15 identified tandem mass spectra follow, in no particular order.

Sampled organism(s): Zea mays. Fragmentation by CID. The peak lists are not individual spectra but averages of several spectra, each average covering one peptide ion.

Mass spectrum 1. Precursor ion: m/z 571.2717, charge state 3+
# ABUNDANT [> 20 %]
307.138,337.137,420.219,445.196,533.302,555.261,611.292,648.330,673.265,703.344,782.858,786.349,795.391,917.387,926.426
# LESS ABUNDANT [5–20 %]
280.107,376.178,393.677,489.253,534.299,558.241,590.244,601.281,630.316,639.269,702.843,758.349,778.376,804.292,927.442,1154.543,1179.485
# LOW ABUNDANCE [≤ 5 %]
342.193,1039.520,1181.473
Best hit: FC(cam)IHDIMFDLIC(cam)K
Confidence: secure, 99%
Modified residues: carbamidomethylation on C2 and carbamidomethylation on C12; Bonds covered: 10 of 12
What each peak is: 280.107 [a2] | 307.138 [y2] | 337.137 [b5 2+] | 342.193 [DLI internal] | 376.178 [FDL internal] | 393.677 [b6 2+] | 420.219 [y3] | 533.302 [y4] | 534.299 [y4 isotope] | 558.241 [b4] | 590.244 [b9 2+] | 630.316 [y5-H2O] | 648.330 [y5] | 673.265 [b5] | 702.843 [y11 2+] | 758.349 [a6] | 778.376 [y6-NH3] | 782.858 [y12 2+] | 786.349 [b6] | 795.391 [y6] | 917.387 [b7] | 926.426 [y7] | 927.442 [y7 isotope] | 1039.520 [y8] | 1154.543 [y9] | 1179.485 [b9]

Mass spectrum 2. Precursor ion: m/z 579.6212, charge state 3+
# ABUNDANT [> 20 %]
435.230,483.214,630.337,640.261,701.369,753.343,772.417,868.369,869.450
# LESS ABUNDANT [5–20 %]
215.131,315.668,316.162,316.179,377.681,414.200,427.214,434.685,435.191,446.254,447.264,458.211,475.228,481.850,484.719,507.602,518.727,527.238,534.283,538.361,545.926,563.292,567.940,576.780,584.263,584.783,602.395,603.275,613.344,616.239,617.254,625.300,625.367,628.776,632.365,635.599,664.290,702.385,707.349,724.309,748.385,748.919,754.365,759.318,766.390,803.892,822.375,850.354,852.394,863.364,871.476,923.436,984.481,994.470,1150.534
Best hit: EHPEFLDPAAPSLEGK
Confidence: probable, 90%
Modified residues: none; Bonds covered: 7 of 15
What each peak is: 315.668 [y6 2+] | 427.214 [PSLE internal] | 434.685 [b7 2+] | 435.230 [y9 2+] | 446.254 [y4] | 483.214 [b8 2+] | 518.727 [b9 2+] | 630.337 [y6] | 640.261 [b5] | 701.369 [y7] | 702.385 [y7 isotope] | 753.343 [b6] | 772.417 [y8] | 850.354 [b7-H2O] | 868.369 [b7] | 869.450 [y9] | 984.481 [y10]

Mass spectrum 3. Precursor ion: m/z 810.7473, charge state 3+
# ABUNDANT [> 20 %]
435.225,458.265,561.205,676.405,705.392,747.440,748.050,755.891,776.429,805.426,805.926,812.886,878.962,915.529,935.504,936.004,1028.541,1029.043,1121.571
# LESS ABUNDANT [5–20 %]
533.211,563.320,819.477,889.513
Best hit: GMN(deam)AWLFVHTEEVPAALKPYR
Confidence: secure, 99%
Modified residues: deamidation on N3; Bonds covered: 11 of 20
What each peak is: 435.225 [y3] | 458.265 [y8 2+] | 533.211 [a5] | 561.205 [b5] | 563.320 [y4] | 676.405 [y5] | 747.440 [y6] | 748.050 [y19 3+] | 755.891 [y13 2+] | 805.426 [y14 2+] | 805.926 [y14 2+ isotope] | 878.962 [y15 2+] | 915.529 [y8] | 935.504 [y16 2+] | 936.004 [y16 2+ isotope] | 1028.541 [y17 2+] | 1029.043 [y17 2+ isotope] | 1121.571 [y19 2+]

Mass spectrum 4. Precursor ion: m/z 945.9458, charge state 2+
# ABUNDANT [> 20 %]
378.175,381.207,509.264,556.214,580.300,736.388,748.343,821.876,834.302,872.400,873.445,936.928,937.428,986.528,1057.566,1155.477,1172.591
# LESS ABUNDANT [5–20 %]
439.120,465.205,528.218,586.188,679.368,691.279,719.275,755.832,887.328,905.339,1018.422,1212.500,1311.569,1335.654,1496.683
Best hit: FTFC(cam)YDALHGVAGAYAK
Confidence: secure, 99%
Modified residues: carbamidomethylation on C4; Bonds covered: 13 of 16
What each peak is: 378.175 [b3-H2O] | 381.207 [y3] | 439.120 [C(cam)YD internal] | 509.264 [y5] | 528.218 [a4] | 556.214 [b4] | 580.300 [y6] | 586.188 [FC(cam)YD internal] | 679.368 [y7] | 691.279 [a5] | 719.275 [b5] | 736.388 [y8] | 748.343 [y14 2+] | 755.832 [b14 2+] | 821.876 [y15 2+] | 834.302 [b6] | 872.400 [y16 2+] | 873.445 [y9] | 887.328 [b7-H2O] | 905.339 [b7] | 936.928 [parent-H2O 2+] | 937.428 [parent-NH3 2+] | 986.528 [y10] | 1018.422 [b8] | 1057.566 [y11] | 1155.477 [b9] | 1172.591 [y12] | 1212.500 [b10] | 1311.569 [b11] | 1335.654 [y13]

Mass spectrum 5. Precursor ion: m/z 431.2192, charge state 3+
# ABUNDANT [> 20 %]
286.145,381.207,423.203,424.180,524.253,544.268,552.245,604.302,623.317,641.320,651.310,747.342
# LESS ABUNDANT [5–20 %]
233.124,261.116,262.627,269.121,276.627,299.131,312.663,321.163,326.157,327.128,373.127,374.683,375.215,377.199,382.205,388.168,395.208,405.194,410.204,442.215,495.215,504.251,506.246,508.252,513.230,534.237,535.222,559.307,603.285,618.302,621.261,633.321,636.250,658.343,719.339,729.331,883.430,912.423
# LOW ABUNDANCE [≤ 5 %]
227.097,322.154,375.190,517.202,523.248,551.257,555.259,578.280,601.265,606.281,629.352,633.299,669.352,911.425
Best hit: ERHEVPYYAK
Confidence: secure, 99%
Modified residues: none; Bonds covered: 6 of 9
What each peak is: 233.124 [PY-CO internal] | 261.116 [PY internal] | 269.121 [b2-NH3] | 276.627 [b4 2+] | 286.145 [b2] | 299.131 [YY-CO internal] | 321.163 [y5 2+] | 326.157 [b5 2+] | 327.128 [YY internal] | 374.683 [b6 2+] | 375.190 [b6 2+ isotope] | 381.207 [y3] | 382.205 [y3 isotope] | 395.208 [a3] | 405.194 [b3-H2O] | 423.203 [b3] | 424.180 [PYY internal] | 495.215 [PYYA internal] | 523.248 [VPYY internal] | 524.253 [a4] | 534.237 [b4-H2O] | 535.222 [b4-NH3] | 544.268 [y4] | 552.245 [b4] | 623.317 [a5] | 633.299 [b5-H2O] | 641.320 [y5] | 651.310 [b5] | 883.430 [a7] | 911.425 [b7] | 912.423 [b7 isotope]

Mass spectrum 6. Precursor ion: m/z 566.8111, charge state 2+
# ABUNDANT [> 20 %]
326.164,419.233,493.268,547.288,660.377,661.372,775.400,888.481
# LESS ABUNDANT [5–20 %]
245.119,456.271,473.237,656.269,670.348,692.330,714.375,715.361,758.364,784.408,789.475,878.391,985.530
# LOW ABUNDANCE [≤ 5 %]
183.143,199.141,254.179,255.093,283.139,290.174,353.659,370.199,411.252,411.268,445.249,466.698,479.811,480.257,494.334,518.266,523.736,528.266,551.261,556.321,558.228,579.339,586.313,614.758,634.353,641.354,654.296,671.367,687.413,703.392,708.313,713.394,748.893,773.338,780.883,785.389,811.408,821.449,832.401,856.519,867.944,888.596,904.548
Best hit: FPIDIQPFR
Confidence: secure, 99%
Modified residues: none; Bonds covered: 7 of 8; Protein's organism: Zea mays
What each peak is: 245.119 [b2] | 326.164 [PID internal] | 419.233 [y3] | 473.237 [b4] | 493.268 [y8 2+] | 547.288 [y4] | 586.313 [b5] | 660.377 [y5] | 661.372 [y5 isotope] | 714.375 [b6] | 758.364 [y6-NH3] | 775.400 [y6] | 811.408 [b7] | 888.481 [y7] | 985.530 [y8]

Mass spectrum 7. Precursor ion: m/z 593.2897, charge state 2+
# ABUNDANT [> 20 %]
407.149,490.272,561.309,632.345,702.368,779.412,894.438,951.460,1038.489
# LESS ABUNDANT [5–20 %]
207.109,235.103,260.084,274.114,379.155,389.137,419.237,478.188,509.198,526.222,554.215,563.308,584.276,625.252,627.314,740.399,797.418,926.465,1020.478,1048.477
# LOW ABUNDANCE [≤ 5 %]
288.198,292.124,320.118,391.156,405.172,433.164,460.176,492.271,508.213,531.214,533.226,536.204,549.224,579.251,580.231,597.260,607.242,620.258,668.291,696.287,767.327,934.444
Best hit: FSGDFAAAMIR
Confidence: secure, 99%
Modified residues: none; Bonds covered: 9 of 10
What each peak is: 207.109 [a2] | 235.103 [b2] | 260.084 [SGD internal] | 274.114 [b3-H2O] | 288.198 [y2] | 292.124 [b3] | 320.118 [GDF internal] | 379.155 [a4] | 389.137 [b4-H2O] | 391.156 [GDFA internal] | 405.172 [DFAA internal] | 407.149 [b4] | 419.237 [y3] | 490.272 [y4] | 526.222 [a5] | 536.204 [b5-H2O] | 554.215 [b5] | 561.309 [y5] | 584.276 [parent-H2O 2+] | 597.260 [a6] | 607.242 [b6-H2O] | 625.252 [b6] | 632.345 [y6] | 668.291 [a7] | 696.287 [b7] | 767.327 [b8] | 779.412 [y7] | 894.438 [y8] | 951.460 [y9] | 1020.478 [y10-H2O] | 1038.489 [y10]

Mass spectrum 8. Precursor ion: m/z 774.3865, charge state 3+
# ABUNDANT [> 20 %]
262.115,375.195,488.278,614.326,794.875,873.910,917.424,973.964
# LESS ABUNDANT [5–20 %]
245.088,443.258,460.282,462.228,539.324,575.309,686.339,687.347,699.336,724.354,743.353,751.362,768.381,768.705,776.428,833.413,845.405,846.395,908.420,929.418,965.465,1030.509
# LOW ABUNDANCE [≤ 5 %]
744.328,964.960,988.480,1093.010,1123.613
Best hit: FNIISGTSMSC(cam)PHISGVAALMK
Confidence: probable, 90%
Modified residues: carbamidomethylation on C11; Bonds covered: 8 of 21
What each peak is: 245.088 [b2-NH3] | 262.115 [b2] | 375.195 [b3] | 460.282 [a4] | 488.278 [b4] | 575.309 [b5] | 614.326 [b6-H2O] | 687.347 [y20 3+] | 751.362 [y14 2+] | 768.381 [parent-H2O 3+] | 768.705 [parent-NH3 3+] | 776.428 [y8] | 794.875 [y15 2+] | 873.910 [y17 2+] | 908.420 [y18-H2O 2+] | 917.424 [y18 2+] | 964.960 [y19-H2O 2+] | 965.465 [y19-NH3 2+] | 973.964 [y19 2+] | 1030.509 [y20 2+] | 1123.613 [y11]

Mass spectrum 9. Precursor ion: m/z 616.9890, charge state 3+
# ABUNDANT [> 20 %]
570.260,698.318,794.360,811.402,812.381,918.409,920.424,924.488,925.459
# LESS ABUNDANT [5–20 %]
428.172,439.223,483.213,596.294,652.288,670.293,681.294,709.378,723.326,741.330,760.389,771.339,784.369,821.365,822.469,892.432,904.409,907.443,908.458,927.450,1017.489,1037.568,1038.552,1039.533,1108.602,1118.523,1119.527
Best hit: ELSPQDAALLIQMTYR
Confidence: secure, 99%
Modified residues: none; Bonds covered: 9 of 15
What each peak is: 428.172 [SPQD internal] | 439.223 [y3] | 483.213 [PQDAA internal] | 570.260 [y4] | 596.294 [PQDAAL internal] | 652.288 [b6-H2O] | 670.293 [b6] | 681.294 [y5-NH3] | 698.318 [y5] | 723.326 [b7-H2O] | 741.330 [b7] | 760.389 [y13 2+] | 794.360 [b8-H2O] | 811.402 [y6] | 907.443 [b9-H2O] | 908.458 [b9-H2O isotope] | 924.488 [y7] | 925.459 [b9] | 1037.568 [y8] | 1108.602 [y9]

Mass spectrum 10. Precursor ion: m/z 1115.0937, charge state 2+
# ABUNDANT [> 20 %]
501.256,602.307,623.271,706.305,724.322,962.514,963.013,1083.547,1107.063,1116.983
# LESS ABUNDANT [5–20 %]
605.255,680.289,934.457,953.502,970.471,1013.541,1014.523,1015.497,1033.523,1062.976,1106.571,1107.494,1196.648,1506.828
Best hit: FGTPGYTPIVLIDGPVTPQEK
Confidence: probable, 90%
Modified residues: none; Bonds covered: 9 of 20
What each peak is: 501.256 [y4] | 602.307 [y5] | 623.271 [b6] | 706.305 [b7-H2O] | 724.322 [b7] | 934.457 [b9] | 953.502 [y18-H2O 2+] | 962.514 [y18 2+] | 970.471 [y9] | 1033.523 [b10] | 1083.547 [y10] | 1106.571 [parent-NH3 2+] | 1196.648 [y11]

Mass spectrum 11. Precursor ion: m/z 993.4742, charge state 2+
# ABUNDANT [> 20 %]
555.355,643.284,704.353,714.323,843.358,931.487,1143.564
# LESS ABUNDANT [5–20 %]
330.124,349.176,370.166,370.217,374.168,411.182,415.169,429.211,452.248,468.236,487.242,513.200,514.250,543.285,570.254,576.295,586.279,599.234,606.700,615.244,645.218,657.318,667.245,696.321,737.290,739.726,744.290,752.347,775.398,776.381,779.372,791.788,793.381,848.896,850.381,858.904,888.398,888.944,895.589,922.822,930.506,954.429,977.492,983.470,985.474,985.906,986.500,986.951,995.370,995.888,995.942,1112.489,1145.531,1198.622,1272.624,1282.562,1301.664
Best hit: GDVELEAEPDGVAGAGAVSSR
Confidence: secure, 99%
Modified residues: none; Bonds covered: 11 of 20
What each peak is: 330.124 [EAE internal] | 349.176 [y3] | 429.211 [y10-NH3 2+] | 514.250 [b5] | 576.295 [y6] | 643.284 [b6] | 696.321 [b7-H2O] | 704.353 [y8] | 714.323 [b7] | 775.398 [y9] | 793.381 [y17 2+] | 843.358 [b8] | 848.896 [y18-H2O 2+] | 931.487 [y11] | 1112.489 [b11] | 1143.564 [y13] | 1272.624 [y14] | 1282.562 [b13]

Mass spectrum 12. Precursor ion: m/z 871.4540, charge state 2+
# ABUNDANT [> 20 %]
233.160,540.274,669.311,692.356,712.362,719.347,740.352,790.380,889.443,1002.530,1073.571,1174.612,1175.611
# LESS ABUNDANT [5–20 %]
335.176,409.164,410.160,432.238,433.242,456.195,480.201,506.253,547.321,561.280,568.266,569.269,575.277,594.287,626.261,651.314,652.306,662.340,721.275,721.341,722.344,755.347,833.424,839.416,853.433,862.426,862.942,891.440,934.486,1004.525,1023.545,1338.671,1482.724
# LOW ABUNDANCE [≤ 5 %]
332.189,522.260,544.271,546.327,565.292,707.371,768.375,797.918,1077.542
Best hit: FISGYTALVAGTEDGIK
Confidence: secure, 99%
Modified residues: none; Bonds covered: 9 of 16; Protein's organism: Zea mays
What each peak is: 233.160 [a2] | 409.164 [SGYT internal] | 432.238 [y4] | 540.274 [a5] | 561.280 [y5] | 568.266 [b5] | 651.314 [b6-H2O] | 669.311 [b6] | 712.362 [a7] | 719.347 [y7] | 722.344 [b7-H2O] | 740.352 [b7] | 790.380 [y8] | 797.918 [y16 2+] | 853.433 [b8] | 862.426 [parent-H2O 2+] | 862.942 [parent-NH3 2+] | 889.443 [y9] | 934.486 [b9-H2O] | 1002.530 [y10] | 1023.545 [b10] | 1073.571 [y11] | 1174.612 [y12] | 1175.611 [y12 isotope]

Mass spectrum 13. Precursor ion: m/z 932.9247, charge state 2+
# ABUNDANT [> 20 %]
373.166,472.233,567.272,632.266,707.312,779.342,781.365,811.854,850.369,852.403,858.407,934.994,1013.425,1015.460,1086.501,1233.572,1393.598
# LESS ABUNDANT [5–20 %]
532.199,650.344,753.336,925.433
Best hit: GSVEVC(cam)FAYADVDAAYK
Confidence: secure, 99%
Modified residues: carbamidomethylation on C6; Bonds covered: 8 of 16
What each peak is: 373.166 [b4] | 472.233 [b5] | 567.272 [y5] | 632.266 [b6] | 779.342 [b7] | 781.365 [y7] | 850.369 [b8] | 852.403 [y8] | 1013.425 [b9] | 1015.460 [y9] | 1086.501 [y10] | 1233.572 [y11] | 1393.598 [y12]

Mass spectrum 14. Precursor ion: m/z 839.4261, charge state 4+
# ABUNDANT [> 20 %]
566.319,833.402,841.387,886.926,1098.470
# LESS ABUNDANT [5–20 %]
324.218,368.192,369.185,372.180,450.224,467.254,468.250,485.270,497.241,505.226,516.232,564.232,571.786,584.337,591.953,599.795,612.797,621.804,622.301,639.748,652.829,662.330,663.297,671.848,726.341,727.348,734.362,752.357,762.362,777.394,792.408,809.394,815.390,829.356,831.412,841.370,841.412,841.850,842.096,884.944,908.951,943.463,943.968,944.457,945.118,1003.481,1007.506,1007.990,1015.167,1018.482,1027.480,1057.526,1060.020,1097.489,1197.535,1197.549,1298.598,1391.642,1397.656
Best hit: EAPHEVVAPPNTVQLPTAALANHATNVDQAAAH
Confidence: probable, 90%
Modified residues: none; Bonds covered: 12 of 32
What each peak is: 369.185 [y4] | 497.241 [y5] | 564.232 [b5] | 612.797 [b12-H2O 2+] | 621.804 [b12 2+] | 622.301 [b12 2+ isotope] | 662.330 [b13-H2O 2+] | 663.297 [b6] | 726.341 [b14-H2O 2+] | 734.362 [a7] | 752.357 [y15 2+] | 762.362 [b7] | 815.390 [b8-H2O] | 831.412 [b16-H2O 2+] | 833.402 [b8] | 841.412 [y25 3+] | 886.926 [y18 2+] | 943.463 [y19 2+] | 943.968 [y19 2+ isotope] | 944.457 [y19 2+ 2nd isotope] | 1007.506 [y20 2+] | 1007.990 [y20 2+ isotope] | 1027.480 [b10]

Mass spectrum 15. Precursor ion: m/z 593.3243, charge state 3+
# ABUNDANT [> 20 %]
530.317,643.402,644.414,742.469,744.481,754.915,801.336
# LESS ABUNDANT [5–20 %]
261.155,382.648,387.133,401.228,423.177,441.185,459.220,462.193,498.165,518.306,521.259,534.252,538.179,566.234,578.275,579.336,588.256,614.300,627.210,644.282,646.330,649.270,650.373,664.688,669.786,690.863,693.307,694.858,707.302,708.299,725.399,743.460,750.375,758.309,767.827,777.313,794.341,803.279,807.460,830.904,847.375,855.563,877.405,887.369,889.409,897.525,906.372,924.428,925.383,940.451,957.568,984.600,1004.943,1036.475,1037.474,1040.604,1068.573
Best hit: FLSETESELVILEIR
Confidence: secure, 99%
Modified residues: none; Bonds covered: 8 of 14
What each peak is: 261.155 [b2] | 459.220 [b4-H2O] | 530.317 [y4] | 578.275 [b5] | 643.402 [y5] | 644.414 [y5 isotope] | 707.302 [b6] | 742.469 [y6] | 743.460 [y6 isotope] | 750.375 [y13-H2O 2+] | 794.341 [b7] | 855.563 [y7] | 984.600 [y8] | 1036.475 [b9] | 1037.474 [b9 isotope]